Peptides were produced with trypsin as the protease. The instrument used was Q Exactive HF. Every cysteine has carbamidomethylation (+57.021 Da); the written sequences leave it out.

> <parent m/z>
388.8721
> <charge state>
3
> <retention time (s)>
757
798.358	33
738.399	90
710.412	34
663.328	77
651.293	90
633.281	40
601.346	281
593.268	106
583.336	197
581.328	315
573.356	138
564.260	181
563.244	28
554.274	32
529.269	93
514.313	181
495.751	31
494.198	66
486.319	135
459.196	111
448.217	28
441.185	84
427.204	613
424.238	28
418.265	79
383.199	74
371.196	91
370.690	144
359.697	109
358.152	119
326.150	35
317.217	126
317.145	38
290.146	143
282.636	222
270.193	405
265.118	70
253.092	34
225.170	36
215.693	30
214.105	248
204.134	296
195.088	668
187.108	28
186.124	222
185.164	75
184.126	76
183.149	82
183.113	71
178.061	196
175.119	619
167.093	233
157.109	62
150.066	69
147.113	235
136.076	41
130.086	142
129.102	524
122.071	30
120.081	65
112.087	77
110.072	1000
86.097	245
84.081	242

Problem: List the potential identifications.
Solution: {"RIPFSHHDR": "99%"}

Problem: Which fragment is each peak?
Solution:
- Imm-H, 110.072
- y1, 175.119
- y3, 427.204
- b2, 270.193
- b5, 601.346
- y3²⁺, 214.105
- Imm-L/I, 86.097
- y4²⁺, 282.636
- b5-H2O, 583.336
- y4, 564.260
- b4, 514.313
- y2, 290.146
- a4, 486.319
- b6, 738.399
- y5, 651.293
- Imm-R-NH3, 112.087
- b3²⁺, 184.126
- precursor-NH3³⁺, 383.199
- Imm-F, 120.081
- y1-H2O, 157.109
- y5-H2O, 633.281
- y5-H2O²⁺, 317.145
- y5²⁺, 326.150
- a6, 710.412
- HD internal, 253.092
- y6, 798.358
- b8²⁺, 495.751
- y7²⁺, 448.217
Looks chimeric with: GHYTIGK, charge 2, m/z 388.21; its peaks: y1 147.113, b2 195.088, y2 204.134, y3 317.217, b3 358.152, y4 418.265, b4 459.196, y5 581.328